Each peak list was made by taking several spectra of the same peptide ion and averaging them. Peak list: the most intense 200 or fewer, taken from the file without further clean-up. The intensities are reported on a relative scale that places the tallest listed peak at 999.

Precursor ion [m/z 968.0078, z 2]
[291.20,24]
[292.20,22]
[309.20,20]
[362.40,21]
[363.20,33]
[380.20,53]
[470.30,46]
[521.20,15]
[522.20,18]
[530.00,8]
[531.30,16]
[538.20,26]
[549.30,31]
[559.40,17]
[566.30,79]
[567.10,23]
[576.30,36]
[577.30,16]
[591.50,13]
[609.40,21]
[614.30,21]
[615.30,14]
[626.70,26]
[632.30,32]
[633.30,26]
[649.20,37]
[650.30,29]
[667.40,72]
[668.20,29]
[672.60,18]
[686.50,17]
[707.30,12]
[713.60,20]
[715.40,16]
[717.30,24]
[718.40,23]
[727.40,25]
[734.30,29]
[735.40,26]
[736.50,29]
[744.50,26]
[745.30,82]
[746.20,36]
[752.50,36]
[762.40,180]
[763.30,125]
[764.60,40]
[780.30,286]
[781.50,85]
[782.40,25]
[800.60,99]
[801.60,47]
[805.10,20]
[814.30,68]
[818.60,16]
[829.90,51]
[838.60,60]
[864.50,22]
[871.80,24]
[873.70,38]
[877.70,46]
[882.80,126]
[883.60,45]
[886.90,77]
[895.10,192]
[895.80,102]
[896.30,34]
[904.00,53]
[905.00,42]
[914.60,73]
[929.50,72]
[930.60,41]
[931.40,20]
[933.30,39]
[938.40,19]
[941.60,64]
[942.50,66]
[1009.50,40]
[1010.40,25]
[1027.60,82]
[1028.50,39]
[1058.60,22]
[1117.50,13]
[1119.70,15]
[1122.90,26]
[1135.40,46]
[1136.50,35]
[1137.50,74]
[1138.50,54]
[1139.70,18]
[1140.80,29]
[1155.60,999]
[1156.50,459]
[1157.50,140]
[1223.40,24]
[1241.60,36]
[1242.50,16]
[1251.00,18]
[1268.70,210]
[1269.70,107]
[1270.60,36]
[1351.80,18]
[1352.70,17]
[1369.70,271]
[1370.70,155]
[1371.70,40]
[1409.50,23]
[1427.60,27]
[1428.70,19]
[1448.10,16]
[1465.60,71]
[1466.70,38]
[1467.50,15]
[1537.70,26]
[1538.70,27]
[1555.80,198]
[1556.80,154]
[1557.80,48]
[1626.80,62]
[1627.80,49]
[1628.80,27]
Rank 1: GNHAWTLPEESSRPIIK
Chance of being right: 0.99
Modifications: none; Formula: C86H135N25O26; Share of listed intensity explained: 60%; Bond coverage: 11 of 16; Protein: 1-deoxyxylulose-5-phosphate synthase YajO (yajO, P77735); Protein positions: 29-45; Organism: Escherichia coli; Order taken from the database: G1-N2, S11-R13, P14-I16
Interpreted peaks:
1155.60: y10
1156.50: y10 13C
780.30: b7
1369.70: y12
1268.70: y11
1555.80: y13
895.10: b16^2
762.40: b7-H2O
1370.70: y12 13C
1556.80: y13 13C
882.80: y15^2
1269.70: y11 13C
800.60: y7
566.30: b5
1137.50: y10-H2O
929.50: y8
667.40: b6
1465.60: b13
1626.80: y14
380.20: b4
1627.80: y14 13C
801.60: y7 13C
1135.40: b10
470.30: y4
930.60: y8 13C
1466.70: b13 13C
649.20: b6-H2O
1136.50: b10 13C
363.20: b4-NH3
549.30: b5-NH3
538.20: a5
1058.60: y9
609.40: y5-NH3
309.20: b3
1117.50: b10-H2O

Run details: Species of origin: Escherichia coli. MS2 fragmentation method: CID. Expect fragment mass errors of up to 0.5 m/z.